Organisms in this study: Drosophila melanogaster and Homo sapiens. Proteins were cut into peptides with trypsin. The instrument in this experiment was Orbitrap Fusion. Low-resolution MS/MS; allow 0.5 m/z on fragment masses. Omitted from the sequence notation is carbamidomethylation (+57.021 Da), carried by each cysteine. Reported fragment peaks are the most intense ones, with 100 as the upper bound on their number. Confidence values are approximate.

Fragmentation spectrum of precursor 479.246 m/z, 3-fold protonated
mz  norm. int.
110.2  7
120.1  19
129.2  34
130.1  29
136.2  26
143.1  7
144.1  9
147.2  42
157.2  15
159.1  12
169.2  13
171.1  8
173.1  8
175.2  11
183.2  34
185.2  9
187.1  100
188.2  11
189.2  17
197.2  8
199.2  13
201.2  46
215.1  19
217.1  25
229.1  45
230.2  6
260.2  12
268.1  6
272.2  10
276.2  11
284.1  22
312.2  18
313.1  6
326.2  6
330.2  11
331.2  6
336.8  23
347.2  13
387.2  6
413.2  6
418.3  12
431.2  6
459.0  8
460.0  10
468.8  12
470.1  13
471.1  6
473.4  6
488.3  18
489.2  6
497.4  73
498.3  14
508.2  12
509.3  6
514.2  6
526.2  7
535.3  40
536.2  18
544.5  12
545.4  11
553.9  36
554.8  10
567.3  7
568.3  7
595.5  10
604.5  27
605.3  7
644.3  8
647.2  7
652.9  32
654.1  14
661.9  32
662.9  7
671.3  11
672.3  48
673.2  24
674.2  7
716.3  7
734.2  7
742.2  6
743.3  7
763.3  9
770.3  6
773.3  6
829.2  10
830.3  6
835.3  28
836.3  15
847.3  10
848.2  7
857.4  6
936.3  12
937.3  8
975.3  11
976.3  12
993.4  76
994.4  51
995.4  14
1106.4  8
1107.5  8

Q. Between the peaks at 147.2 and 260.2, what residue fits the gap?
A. The residue mass of leucine or isoleucine (L/I) is 113.1, which matches the gap of 113.0.

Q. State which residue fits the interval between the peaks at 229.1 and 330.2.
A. Here the gap is 101.1, a match for threonine (T) with its residue mass of 101.0.

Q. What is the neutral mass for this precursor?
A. 1434.716 Da, which is the difference m/z − 1.00728 multiplied by 3.

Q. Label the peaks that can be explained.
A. 110.2 is imm(H), 129.2 is y1-H2O, 136.2 is imm(Y), 147.2 is y1, 201.2 is a2, 229.1 is b2, 260.2 is y2, 268.1 is y5 2+, 312.2 is b3-H2O, 330.2 is b3, 336.8 is y6 2+, 347.2 is y3, 418.3 is y7 2+, 468.8 is y8 2+, 473.4 is precursor-H2O 3+, 497.4 is y9 2+, 535.3 is y5, 536.2 is y5 isotope, 553.9 is y10 2+, 604.5 is y11 2+, 661.9 is y12 2+, 672.3 is y6, 673.2 is y6 isotope, 835.3 is y7, 836.3 is y7 isotope, 936.3 is y8, 937.3 is y8 isotope, 993.4 is y9, 994.4 is y9 isotope, 1106.4 is y10

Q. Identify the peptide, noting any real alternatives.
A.
* IDTLGTYHGMSLK: confident, 99%

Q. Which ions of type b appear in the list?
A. b2 and b3.